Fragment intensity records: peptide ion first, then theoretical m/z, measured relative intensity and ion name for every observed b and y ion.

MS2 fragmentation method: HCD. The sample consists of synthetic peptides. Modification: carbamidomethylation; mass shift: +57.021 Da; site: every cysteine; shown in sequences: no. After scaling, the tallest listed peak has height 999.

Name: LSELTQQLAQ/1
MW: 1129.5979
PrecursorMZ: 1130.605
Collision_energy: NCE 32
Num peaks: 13
147.076 350 y1
201.123 160 b2
218.114 340 y2
330.166 999 b3
331.198 100 y3
443.250 589 b4
459.256 310 y4
544.298 400 b5
587.315 110 y5
672.356 579 b6
800.415 969 b7
913.499 519 b8
984.536 160 b9

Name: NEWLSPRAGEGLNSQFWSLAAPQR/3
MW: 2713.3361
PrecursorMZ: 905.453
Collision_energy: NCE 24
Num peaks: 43
175.119 85 y1
244.093 319 b2
303.178 21 y2
400.230 999 y3
430.172 638 b3
464.754 42 y8^2
471.267 701 y4
538.288 21 y9^2
542.305 765 y5
543.256 191 b4
602.317 21 y10^2
630.288 128 b5
655.389 340 y6
655.828 42 b12^2
712.849 64 b13^2
742.421 850 y7
756.365 106 b14^2
820.395 213 b15^2
883.442 85 b7
893.929 319 b16^2
928.500 850 y8
954.479 64 b8
986.969 149 b17^2
1011.501 42 b9
1030.485 149 b18^2
1043.035 340 y19^2
1075.568 468 y9
1086.551 574 y20^2
1122.545 106 b20^2
1140.543 85 b10
1143.093 361 y21^2
1158.064 85 b21^2
1197.565 42 b11
1203.627 85 y10
1206.590 21 b22^2
1236.133 298 y22^2
1290.659 85 y11
1310.649 85 b12
1404.702 42 y12
1424.692 85 b13
1511.724 21 b14
1639.782 64 b15
1786.851 42 b16

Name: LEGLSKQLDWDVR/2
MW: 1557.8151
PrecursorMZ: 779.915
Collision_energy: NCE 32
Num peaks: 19
175.119 465 y1
243.134 465 b2
274.187 999 y2
300.155 760 b3
389.214 79 y3
530.283 102 y8^2
573.799 250 y9^2
575.294 818 y4
658.852 636 y11^2
690.321 363 y5
723.373 136 y12^2
756.425 125 b7
803.405 715 y6
931.463 942 y7
984.536 102 b9
1059.558 329 y8
1146.590 806 y9
1285.642 114 b11
1316.696 375 y11

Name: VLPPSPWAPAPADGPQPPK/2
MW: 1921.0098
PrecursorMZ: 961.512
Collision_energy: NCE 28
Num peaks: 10
213.160 10 b2
341.218 70 y3
623.351 50 y6
714.867 10 y14^2
848.466 20 b8
855.436 999 y17^2
906.468 10 y9
1074.558 60 y11
1428.727 30 y14
1612.812 10 y16

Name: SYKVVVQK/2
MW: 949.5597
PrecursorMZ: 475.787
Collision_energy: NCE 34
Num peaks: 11
147.113 851 y1
251.103 55 b2
275.171 166 y2
350.739 55 y6^2
374.240 240 y3
473.308 370 y4
478.266 999 b4
572.377 426 y5
577.334 166 b5
676.403 92 b6
700.472 444 y6

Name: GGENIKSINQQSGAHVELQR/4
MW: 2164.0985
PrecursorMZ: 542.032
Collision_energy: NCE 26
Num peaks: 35
115.050 160 b2
175.119 30 y1
244.093 160 b3
358.136 90 b4
375.532 30 y10^3
391.219 120 y6^2
416.262 60 y3
418.218 60 y11^3
426.738 40 y7^2
455.249 220 y8^2
456.232 80 y12^3
457.241 40 b9^2
471.220 130 b5
498.765 999 y9^2
521.270 80 b10^2
545.304 150 y4
562.794 400 y10^2
565.636 509 y15^3
585.299 10 b11^2
603.331 180 y16^3
626.823 200 y11^2
641.345 569 y17^3
644.373 120 y5
683.845 280 y12^2
684.359 370 y18^3
686.347 120 b7
740.387 30 y13^2
781.432 120 y6
783.903 120 y14^2
799.431 140 b8
847.950 60 y15^2
909.490 40 y8
913.474 90 b9
996.522 40 y9
1041.532 30 b10

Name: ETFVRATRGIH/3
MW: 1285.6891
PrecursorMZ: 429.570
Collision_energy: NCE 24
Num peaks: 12
156.077 300 y1
231.098 70 b2
326.182 10 y3
327.688 30 y6^2
405.738 120 y7^2
455.272 170 y8^2
482.283 10 y4
509.775 30 b9^2
528.807 999 y9^2
566.317 270 b10^2
579.331 539 y10^2
654.368 10 y6

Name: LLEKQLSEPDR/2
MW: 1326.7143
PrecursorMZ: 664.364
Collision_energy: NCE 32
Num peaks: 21
175.119 360 y1
227.175 490 b2
290.146 20 y2
356.218 140 b3
387.199 549 y3
484.313 70 b4
486.759 440 y8^2
516.241 160 y4
551.280 320 y9^2
603.273 739 y5
607.822 260 y10^2
612.372 240 b5
716.357 829 y6
725.456 90 b6
812.488 30 b7
844.416 999 y7
941.530 60 b8
972.511 380 y8
1101.553 480 y9
1153.610 30 b10
1214.638 40 y10

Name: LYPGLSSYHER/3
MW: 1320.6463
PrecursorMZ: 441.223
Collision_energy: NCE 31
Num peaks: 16
175.119 230 y1
221.114 80 y3^2
277.155 140 b2
302.646 40 y4^2
304.162 150 y2
346.162 80 y5^2
389.678 220 y6^2
441.220 350 y3
446.220 90 y7^2
474.730 280 y8^2
523.257 470 y9^2
604.284 220 y4
691.316 380 y5
778.348 999 y6
891.432 230 y7
948.453 699 y8